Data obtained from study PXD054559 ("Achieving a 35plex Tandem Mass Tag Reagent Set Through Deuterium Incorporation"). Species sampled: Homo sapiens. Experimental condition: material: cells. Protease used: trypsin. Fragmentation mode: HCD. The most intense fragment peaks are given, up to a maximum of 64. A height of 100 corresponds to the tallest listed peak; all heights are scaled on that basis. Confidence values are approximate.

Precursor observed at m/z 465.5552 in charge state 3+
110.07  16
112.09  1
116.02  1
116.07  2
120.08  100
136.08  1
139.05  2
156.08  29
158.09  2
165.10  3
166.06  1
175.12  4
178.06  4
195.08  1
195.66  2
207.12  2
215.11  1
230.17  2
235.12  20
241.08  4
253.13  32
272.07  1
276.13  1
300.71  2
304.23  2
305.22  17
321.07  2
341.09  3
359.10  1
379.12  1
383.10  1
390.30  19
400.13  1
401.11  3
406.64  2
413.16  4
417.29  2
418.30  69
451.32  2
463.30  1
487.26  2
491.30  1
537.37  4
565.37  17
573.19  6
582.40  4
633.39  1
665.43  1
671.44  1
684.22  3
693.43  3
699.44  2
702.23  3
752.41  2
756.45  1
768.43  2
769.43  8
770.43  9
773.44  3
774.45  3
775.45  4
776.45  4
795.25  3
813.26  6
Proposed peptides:
1. [TMTpro]-LFQEC[Carbamidomethyl]C[Carbamidomethyl]PH, probability 99%
Mods: a TMTpro tag on the N-terminus, carbamidomethylation on C5 and carbamidomethylation on C6
Molecular formula: C54[13C]7H92N14[15N]2O17S2
Calculated monoisotopic mass: 1393.6443 Da
Precursor mass error: -0.4 ppm
Bond coverage: 7 of 7
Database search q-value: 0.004
From protein: Heterogeneous nuclear ribonucleoprotein K (HNRNPK, P61978)
Organism: Homo sapiens
Precursor neutral mass: 1393.644 Da
Fragment matches: y1 = 156.08, y2 = 253.13, y3 = 413.16, y4 = 573.19, y5 = 702.23, b1 = 418.30, b2 = 565.37, b3 = 693.43, y2-H2O = 235.12, y5-H2O = 684.22, y6-NH3 = 813.26, y6-H2O++ = 406.64, a1 = 390.30, a2 = 537.37, a3 = 665.43, int(FQ) = 276.13, int(C[Carbamidomethyl]C[Carbamidomethyl]) = 321.07, immonium H = 110.07, immonium F = 120.08, whole tag = 305.22